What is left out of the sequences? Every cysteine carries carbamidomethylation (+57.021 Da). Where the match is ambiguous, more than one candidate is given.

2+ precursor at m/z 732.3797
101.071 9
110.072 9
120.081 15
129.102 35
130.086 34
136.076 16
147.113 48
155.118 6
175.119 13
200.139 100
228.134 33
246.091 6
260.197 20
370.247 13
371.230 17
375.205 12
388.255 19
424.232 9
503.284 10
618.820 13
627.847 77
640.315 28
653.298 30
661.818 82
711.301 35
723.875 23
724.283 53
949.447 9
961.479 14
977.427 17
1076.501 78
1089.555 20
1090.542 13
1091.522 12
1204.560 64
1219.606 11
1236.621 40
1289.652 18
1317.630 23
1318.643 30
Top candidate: NIFTERAEDQIK
Est. probability: 0.99
Modified residues: none
Elemental formula: C63H102N18O22
Mass error: +2.2 ppm
Intensity explained: 63%
Neutral mass: 1462.745 Da
Residues whose order the peaks leave open: N1-I2, T4-E8
Peak identities:
101.07,immonium Q
120.08,immonium F
129.10,y1-H2O
130.09,y1-NH3
147.11,y1
200.14,a2
228.13,b2
260.20,y2
370.25,y3-H2O
371.23,y3-NH3
375.21,b3
388.26,y3
503.28,y4
618.82,y10²⁺
723.88,precursor-NH3²⁺
961.48,b8
1076.50,b9
1089.56,y9
1204.56,b10
1219.61,y10-NH3
1236.62,y10
1289.65,a11
1317.63,b11
1318.64,b11 isotope

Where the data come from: Origin (species): Homo sapiens. Conditions of this sample: strain: U2OS; treatment: untreated; time: 0 h; extract: His10-SUMO-2 conjugate purification (denaturing). Proteins were proteolysed with trypsin. The peptide ions were fragmented by HCD.